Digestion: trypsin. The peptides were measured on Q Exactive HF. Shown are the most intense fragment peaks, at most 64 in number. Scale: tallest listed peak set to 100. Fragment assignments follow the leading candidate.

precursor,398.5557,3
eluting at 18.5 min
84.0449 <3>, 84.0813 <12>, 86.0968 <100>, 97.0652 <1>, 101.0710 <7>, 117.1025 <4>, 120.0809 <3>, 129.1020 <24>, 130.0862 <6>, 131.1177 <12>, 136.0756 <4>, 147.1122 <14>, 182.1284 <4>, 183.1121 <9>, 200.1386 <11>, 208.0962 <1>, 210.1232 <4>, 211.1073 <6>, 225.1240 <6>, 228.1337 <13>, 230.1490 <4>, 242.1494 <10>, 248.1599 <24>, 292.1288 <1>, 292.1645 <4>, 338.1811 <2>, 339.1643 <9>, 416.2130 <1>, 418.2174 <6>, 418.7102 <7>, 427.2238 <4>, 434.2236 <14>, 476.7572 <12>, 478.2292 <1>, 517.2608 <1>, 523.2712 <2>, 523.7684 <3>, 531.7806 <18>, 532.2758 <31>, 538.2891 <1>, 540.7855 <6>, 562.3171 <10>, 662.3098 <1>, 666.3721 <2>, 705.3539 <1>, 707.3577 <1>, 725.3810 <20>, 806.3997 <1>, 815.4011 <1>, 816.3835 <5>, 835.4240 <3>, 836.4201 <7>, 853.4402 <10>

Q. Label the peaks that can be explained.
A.
mz,ion
147.1122,y1 +K
248.1599,y2 +T
434.2236,y4 +GE
562.3171,y5 +K
725.3810,y6 +Y
853.4402,y7 +Q
427.2238,y7(2+)
476.7572,y8(2+) +V
540.7855,y9(2+) +Q
242.1494,b2 +IQ
129.1020,y1-H2O
130.0862,y1-NH3
230.1490,y2-H2O
416.2130,y4-H2O
835.4240,y7-H2O
836.4201,y7-NH3
418.2174,y7-H2O(2+)
418.7102,y7-NH3(2+)
531.7806,y9-H2O(2+)
532.2758,y9-NH3(2+)
225.1240,b2-NH3
200.1386,int QV-CO
228.1337,int QV
292.1288,int QY
292.1645,int YK
478.2292,int YKGE
84.0449,imm. E-H2O
84.0813,imm. K-NH3
86.0968,imm. L/I
101.0710,imm. Q
136.0756,imm. Y

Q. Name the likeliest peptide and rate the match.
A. IQVQYKGETK
Chance of being right: 99%

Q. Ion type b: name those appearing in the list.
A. b2.

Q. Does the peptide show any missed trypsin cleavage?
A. 1 in total, after K6.

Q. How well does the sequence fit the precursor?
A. Taking 398.5557 as the calculated m/z, the error equals +0.1 ppm.

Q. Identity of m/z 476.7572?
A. m/z 476.7572, ion y8(2+), the last 8 residues (VQYKGETK), charge 2+.